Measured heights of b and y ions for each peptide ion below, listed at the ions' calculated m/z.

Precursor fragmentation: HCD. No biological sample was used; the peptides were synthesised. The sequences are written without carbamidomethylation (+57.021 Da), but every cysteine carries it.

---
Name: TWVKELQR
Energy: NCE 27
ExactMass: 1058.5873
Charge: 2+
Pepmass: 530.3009
Mz: [772.468, 288.134, 673.399, 545.304, 386.737, 479.777, 416.262, 387.203, 175.119, 644.340, 303.178, 337.203, 885.483, 757.424, 515.298, 958.547]
rel_int: [1000, 861, 736, 385, 293, 198, 114, 102, 86, 47, 36, 34, 27, 22, 14, 5]
assignment: ["y6", "b2", "y5", "y4", "y6^2+", "y7^2+", "y3", "b3", "y1", "b5", "y2", "y5^2+", "b7", "b6", "b4", "y7"]

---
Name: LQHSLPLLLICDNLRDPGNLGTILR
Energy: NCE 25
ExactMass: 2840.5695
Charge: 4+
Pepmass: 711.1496
Mz: [857.439, 913.981, 508.319, 559.356, 451.777, 902.546, 777.423, 1015.630, 970.523, 609.656, 789.462, 564.861, 719.910, 395.235, 579.325, 606.346, 647.351, 761.747, 571.962, 1085.576, 672.440, 951.517, 502.335, 470.782, 662.888, 338.692, 940.557, 1128.714, 702.389, 1028.554, 685.046, 1027.065, 401.287, 755.091, 867.483, 242.150, 786.483, 894.003, 336.724, 644.876, 379.209, 759.411, 466.241, 676.378, 815.953, 288.203, 175.119, 724.053, 686.038, 1055.584, 528.296, 843.505, 634.680, 393.745]
rel_int: [1000, 473, 467, 400, 390, 325, 290, 255, 198, 162, 158, 147, 109, 106, 98, 94, 91, 87, 84, 81, 71, 71, 57, 51, 50, 50, 41, 40, 34, 34, 30, 29, 28, 28, 27, 24, 22, 21, 20, 20, 17, 16, 16, 16, 15, 15, 14, 14, 13, 13, 12, 10, 7, 6]
assignment: ["y15^2+", "y16^2+", "b9^2+", "y5", "b8^2+", "b8", "y14^2+", "b9", "y17^2+", "y16^3+", "b7", "b10^2+", "y13^2+", "b7^2+", "b5", "y11^2+", "y17^3+", "b20^3+", "y15^3+", "b19^2+", "y6", "b16^2+", "y4", "y9^2+", "y12^2+", "b6^2+", "y9", "b10", "b12^2+", "b18^2+", "y18^3+", "y18^2+", "y3", "y20^3+", "y23^3+", "b2", "y7", "b15^2+", "y6^2+", "b11^2+", "b3", "b13^2+", "b4", "b6", "b14^2+", "y2", "y1", "b19^3+", "b18^3+", "y10", "y10^2+", "y8", "b16^3+", "y7^2+"]

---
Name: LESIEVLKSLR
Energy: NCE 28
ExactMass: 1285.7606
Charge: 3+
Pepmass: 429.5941
Mz: [522.824, 587.346, 844.525, 243.134, 616.414, 422.766, 503.330, 715.482, 330.166, 375.235, 479.308, 358.245, 175.119, 288.203, 957.609, 308.711]
rel_int: [1000, 592, 199, 193, 162, 159, 138, 125, 108, 98, 91, 48, 32, 13, 12, 11]
assignment: ["y9^2+", "y10^2+", "y7", "b2", "y5", "y7^2+", "y4", "y6", "b3", "y3", "y8^2+", "y6^2+", "y1", "y2", "y8", "y5^2+"]

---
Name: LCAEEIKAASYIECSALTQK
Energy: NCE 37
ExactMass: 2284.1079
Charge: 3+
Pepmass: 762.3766
Mz: [376.219, 274.122, 936.445, 147.113, 807.403, 603.244, 489.303, 647.372, 1049.530, 560.340, 275.171, 345.159, 1441.699, 716.328, 1299.625, 474.202, 1370.662, 1212.593, 986.498, 915.460, 1236.593, 1569.794, 1073.530, 404.205]
rel_int: [1000, 940, 784, 617, 582, 464, 445, 439, 323, 305, 295, 254, 221, 200, 153, 150, 142, 122, 118, 107, 105, 101, 98, 78]
assignment: ["y3", "b2", "y8", "y1", "y7", "b5", "y4", "y6", "y9", "y5", "y2", "b3", "y13", "b6", "y11", "b4", "y12", "y10", "b9", "b8", "b11", "y14", "b10", "y7^2+"]

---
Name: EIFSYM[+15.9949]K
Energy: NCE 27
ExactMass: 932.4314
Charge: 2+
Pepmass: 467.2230
Mz: [544.244, 691.312, 457.212, 346.160, 294.148, 147.113, 243.134, 390.202, 804.396]
rel_int: [1000, 905, 419, 406, 261, 199, 176, 25, 22]
assignment: ["y4", "y5", "y3", "y5^2+", "y2", "y1", "b2", "b3", "y6"]

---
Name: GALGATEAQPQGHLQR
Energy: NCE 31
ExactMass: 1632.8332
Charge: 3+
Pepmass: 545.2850
Mz: [835.453, 696.853, 632.823, 418.230, 668.342, 517.778, 582.299, 242.150, 299.171, 610.342, 175.119, 753.395, 963.512, 129.066, 1034.549, 370.208, 303.178, 416.262, 553.320, 482.260, 738.401, 671.336, 666.339, 1163.592, 305.675]
rel_int: [1000, 686, 406, 371, 207, 173, 171, 162, 131, 124, 106, 97, 97, 97, 94, 71, 60, 49, 49, 39, 37, 30, 28, 23, 14]
assignment: ["y7", "y13^2+", "y11^2+", "y7^2+", "y12^2+", "y9^2+", "y10^2+", "b3", "b4", "y5", "y1", "y14^2+", "y8", "b2", "y9", "b5", "y2", "y3", "y4", "y8^2+", "y6", "b8", "b14^2+", "y10", "y5^2+"]

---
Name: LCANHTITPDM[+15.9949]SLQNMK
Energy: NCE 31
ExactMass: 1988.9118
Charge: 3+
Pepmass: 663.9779
Mz: [540.247, 1079.486, 720.371, 911.440, 697.309, 147.113, 867.406, 520.255, 982.433, 810.393, 392.196, 274.122, 590.770, 679.297, 1180.534, 596.261, 349.158, 633.339, 278.153, 766.366, 938.921, 647.312, 1123.520, 562.264, 405.700, 298.634, 456.224]
rel_int: [1000, 434, 387, 353, 351, 318, 306, 260, 245, 240, 223, 185, 166, 160, 158, 153, 147, 142, 93, 71, 66, 48, 43, 42, 42, 36, 30]
assignment: ["y9^2+", "y9", "y6", "b8", "b6", "y1", "y7", "y4", "y8", "b7", "y3", "b2", "y10^2+", "b12^2+", "y10", "b5", "b6^2+", "y5", "y2", "y13^2+", "y16^2+", "y11^2+", "b10", "b10^2+", "b7^2+", "b5^2+", "b8^2+"]

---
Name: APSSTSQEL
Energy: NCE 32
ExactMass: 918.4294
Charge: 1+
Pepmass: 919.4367
Mz: [788.342, 444.209, 659.299, 256.129, 848.400, 169.097, 343.161, 531.241, 132.102, 476.235, 389.203, 261.145, 664.315]
rel_int: [1000, 752, 663, 630, 624, 511, 360, 305, 183, 172, 152, 115, 113]
assignment: ["b8", "b5", "b7", "b3", "y8", "b2", "b4", "b6", "y1", "y4", "y3", "y2", "y6"]

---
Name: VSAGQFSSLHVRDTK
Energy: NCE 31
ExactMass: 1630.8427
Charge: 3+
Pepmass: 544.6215
Mz: [766.894, 723.378, 687.860, 595.320, 187.108, 248.160, 1042.564, 755.416, 659.349, 521.786, 1189.632, 519.289, 618.357, 955.532, 147.113, 868.500, 1014.500, 363.187, 378.212, 692.852, 590.293, 1374.712, 315.166, 434.754]
rel_int: [1000, 801, 442, 212, 182, 175, 103, 102, 97, 86, 78, 71, 66, 56, 45, 35, 18, 17, 17, 15, 15, 12, 10, 8]
assignment: ["y14^2+", "y13^2+", "y12^2+", "y10^2+", "b2", "y2", "y9", "y6", "y11^2+", "y9^2+", "y10", "y4", "y5", "y8", "y1", "y7", "b10", "y3", "y6^2+", "b13^2+", "b6", "y12", "b4", "y7^2+"]